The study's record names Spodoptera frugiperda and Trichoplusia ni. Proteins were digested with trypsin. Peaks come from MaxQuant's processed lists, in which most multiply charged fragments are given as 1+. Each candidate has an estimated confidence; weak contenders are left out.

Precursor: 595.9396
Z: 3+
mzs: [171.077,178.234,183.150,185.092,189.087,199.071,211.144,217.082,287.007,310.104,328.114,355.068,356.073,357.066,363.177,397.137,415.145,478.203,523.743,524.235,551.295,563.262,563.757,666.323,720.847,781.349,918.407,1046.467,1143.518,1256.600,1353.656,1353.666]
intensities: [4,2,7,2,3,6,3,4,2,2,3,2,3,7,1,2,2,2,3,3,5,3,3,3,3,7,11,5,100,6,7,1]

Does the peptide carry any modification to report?
No, nothing to report.

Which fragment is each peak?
{"y4+": 551.295, "y5+ +D": 666.323, "y6+ +D": 781.349, "y7+ +H": 918.407, "y9+ +GA": 1046.467, "y10+ +P": 1143.518, "y11+ +L": 1256.600, "y12+ +P": 1353.656, "y13++ +S": 720.847, "b2+ +ES": 217.082, "y10-H2O++": 563.262, "b2-H2O+": 199.071, "b3-H2O+": 328.114, "b4-H2O+": 415.145, "a2+": 189.087, "internal PL-CO": 183.150, "internal SP": 185.092, "internal PL": 211.144, "internal PGAH": 363.177, "internal PGAHD": 478.203}

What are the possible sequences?
ESESPLPGAHDDYVNR - 99%